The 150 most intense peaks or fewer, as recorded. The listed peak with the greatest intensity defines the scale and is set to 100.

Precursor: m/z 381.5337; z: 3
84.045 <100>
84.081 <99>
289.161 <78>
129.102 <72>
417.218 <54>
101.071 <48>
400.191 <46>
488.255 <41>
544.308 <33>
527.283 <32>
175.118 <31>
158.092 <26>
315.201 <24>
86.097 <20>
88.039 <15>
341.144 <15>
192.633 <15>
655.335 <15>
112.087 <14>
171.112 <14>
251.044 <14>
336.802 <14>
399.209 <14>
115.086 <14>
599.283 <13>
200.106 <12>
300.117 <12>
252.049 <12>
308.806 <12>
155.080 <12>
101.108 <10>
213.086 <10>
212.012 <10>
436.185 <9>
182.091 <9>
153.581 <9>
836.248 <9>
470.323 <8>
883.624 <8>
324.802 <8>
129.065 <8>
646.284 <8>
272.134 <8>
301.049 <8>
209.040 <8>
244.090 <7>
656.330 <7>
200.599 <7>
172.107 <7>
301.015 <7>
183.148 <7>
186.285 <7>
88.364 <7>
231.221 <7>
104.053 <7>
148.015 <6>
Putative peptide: KVSPDQAQGGR
Probability correct: 99%
PTMs: none; Calculated monoisotopic mass: 1141.5840 Da; Bond coverage: 6 of 10; Precursor neutral mass: 1141.579 Da; Order not shown by the fragments: K1-S3, P4-D5
Fragment assignments: 84.045 [immonium Q-NH3] | 84.081 [immonium K-NH3] | 289.161 [y3] | 417.218 [y4] | 101.071 [immonium Q] | 400.191 [y4-NH3] | 488.255 [y5] | 527.283 [b5] | 175.118 [y1] | 158.092 [y1-NH3] | 315.201 [b3] | 88.039 [immonium D] | 341.144 [PDQ internal] | 655.335 [b6] | 112.087 [immonium R-NH3] | 399.209 [y4-H2O] | 599.283 [y6-NH3] | 300.117 [SPD internal] | 101.108 [a1] | 272.134 [y3-NH3] | 200.599 [y4-NH3^2+]

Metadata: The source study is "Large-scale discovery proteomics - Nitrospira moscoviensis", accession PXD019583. This sample is of Nitrospira moscoviensis origin. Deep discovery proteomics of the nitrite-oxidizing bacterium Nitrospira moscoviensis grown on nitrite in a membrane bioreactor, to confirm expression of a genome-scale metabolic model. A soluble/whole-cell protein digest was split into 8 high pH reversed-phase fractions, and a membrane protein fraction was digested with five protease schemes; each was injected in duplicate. Sample conditions: run type: fraction series; strain: M-1; genome: NZ_CP011801.1; material: cells; medium: NOB mineral salts medium with nitrite; setting: membrane bioreactor, steady state; extract: soluble protein fraction, high pH reversed-phase fractionated; fraction: high pH fraction 6. The digestion used trypsin. Measured on Q Exactive.